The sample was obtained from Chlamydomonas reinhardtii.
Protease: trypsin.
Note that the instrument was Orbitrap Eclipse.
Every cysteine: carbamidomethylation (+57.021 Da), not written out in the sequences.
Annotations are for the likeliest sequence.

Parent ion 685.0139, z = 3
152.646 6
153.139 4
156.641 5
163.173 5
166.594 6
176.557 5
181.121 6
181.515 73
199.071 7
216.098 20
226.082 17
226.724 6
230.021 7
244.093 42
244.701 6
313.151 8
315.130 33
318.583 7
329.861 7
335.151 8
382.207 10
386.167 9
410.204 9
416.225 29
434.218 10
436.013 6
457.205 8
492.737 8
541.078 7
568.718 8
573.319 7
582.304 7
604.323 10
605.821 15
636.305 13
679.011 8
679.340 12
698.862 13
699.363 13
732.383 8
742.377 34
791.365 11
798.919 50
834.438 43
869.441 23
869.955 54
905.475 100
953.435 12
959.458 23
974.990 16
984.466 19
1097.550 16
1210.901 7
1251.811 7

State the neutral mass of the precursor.
2052.020 Da, found by subtracting 1.00728 from the m/z and multiplying the difference by 3.

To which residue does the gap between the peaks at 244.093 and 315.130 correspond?
The interval measures 71.037 and matches alanine (A), residue mass 71.037.

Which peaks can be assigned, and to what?
216.098 -> a2+, 226.082 -> b2-H2O+, 244.093 -> b2+, 315.130 -> b3+, 335.151 -> y2+, 386.167 -> b4+, 434.218 -> y3+, 457.205 -> b5+, 492.737 -> y8++, 604.323 -> y5+, 605.821 -> y10++, 679.011 -> precursor-H2O+++, 679.340 -> precursor-NH3+++, 698.862 -> y11++, 699.363 -> y11++ M+1, 732.383 -> y6+, 742.377 -> y12++, 798.919 -> y13++, 834.438 -> y14++, 869.441 -> y7+, 869.955 -> y15++, 905.475 -> y16++, 984.466 -> y8+, 1097.550 -> y9+

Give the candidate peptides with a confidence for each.
1. NEAAALSWLLDHQAVVCR (high, 99%)

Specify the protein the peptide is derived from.
Uncharacterized protein (CHLRE_13g573000v5, A0A2K3CZT3), residues 38 to 55.

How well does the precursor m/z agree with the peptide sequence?
Theoretical m/z = 685.0143, thus error = -0.6 ppm.